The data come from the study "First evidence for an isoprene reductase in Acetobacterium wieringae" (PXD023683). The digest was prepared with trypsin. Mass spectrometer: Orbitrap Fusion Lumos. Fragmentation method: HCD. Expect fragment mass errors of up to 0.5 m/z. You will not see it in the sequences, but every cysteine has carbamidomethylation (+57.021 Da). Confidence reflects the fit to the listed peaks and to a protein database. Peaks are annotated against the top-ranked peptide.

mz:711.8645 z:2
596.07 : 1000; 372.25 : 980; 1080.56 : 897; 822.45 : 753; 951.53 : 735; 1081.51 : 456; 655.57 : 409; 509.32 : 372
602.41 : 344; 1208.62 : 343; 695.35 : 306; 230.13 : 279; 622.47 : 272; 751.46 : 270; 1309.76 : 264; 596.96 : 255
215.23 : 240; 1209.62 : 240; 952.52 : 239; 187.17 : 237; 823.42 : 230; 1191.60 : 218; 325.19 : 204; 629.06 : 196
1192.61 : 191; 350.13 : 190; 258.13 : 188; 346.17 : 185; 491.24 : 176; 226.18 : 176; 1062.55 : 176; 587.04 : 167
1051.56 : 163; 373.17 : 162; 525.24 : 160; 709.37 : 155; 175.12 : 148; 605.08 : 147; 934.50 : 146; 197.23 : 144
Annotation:
- 372.25: y3
- 509.32: y4
- 622.47: y5
- 751.46: y6
- 822.45: y7
- 951.53: y8
- 1080.56: y9
- 1208.62: y10
- 605.08: y10²⁺
- 1309.76: y11
- 655.57: y11²⁺
- 215.23: b2
- 1051.56: b9
- 258.13: y2-NH3
- 491.24: y4-H2O
- 934.50: y8-NH3
- 1062.55: y9-H2O
- 1191.60: y10-NH3
- 596.07: y10-H2O²⁺
- 197.23: b2-H2O
- 325.19: b3-H2O
- 187.17: a2
- 373.17: y3 iso1
- 823.42: y7 iso1
- 952.52: y8 iso1
- 1081.51: y9 iso1
- 1192.61: y10-NH3 iso1
- 1209.62: y10 iso1
Proposed sequence: ITQEEAEIHPQK
Confidence in the match: confident, 99%
Elemental formula: C61H99N17O22
Theoretical neutral mass: 1421.7151 Da
Precursor mass error: -0.4 ppm
Neutral mass: 1421.714 Da
Stretches of unproven order: P10-K12